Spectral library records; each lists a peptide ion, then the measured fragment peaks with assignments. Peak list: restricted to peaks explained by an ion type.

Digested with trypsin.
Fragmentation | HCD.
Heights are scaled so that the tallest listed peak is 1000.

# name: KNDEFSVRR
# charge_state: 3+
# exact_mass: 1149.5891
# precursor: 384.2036
#m/z | Height | Annotation
120.0809 | 93 | Imm-F
175.1190 | 153 | y1
202.0824 | 13 | ND-CO internal
226.1178 | 27 | b2-NH3
230.0771 | 58 | ND internal
314.1951 | 12 | y2-NH3
332.6982 | 133 | y5^2
359.1190 | 30 | NDE internal
378.2001 | 13 | parent-H2O^3
378.5285 | 340 | parent-NH3^3
388.2140 | 53 | y6-H2O^2
397.2201 | 317 | y6^2
413.2633 | 30 | y3-NH3
430.2899 | 12 | y3
446.2178 | 15 | y7-NH3^2
454.7344 | 221 | y7^2
470.1859 | 10 | b4-NH3
500.2940 | 86 | y4-NH3
502.7548 | 23 | y8-H2O^2
503.2420 | 200 | y8-NH3^2
511.7547 | 1000 | y8^2
517.3206 | 20 | y4
647.3646 | 58 | y5-NH3
776.4040 | 30 | y6-NH3
END
P(correct): 0.99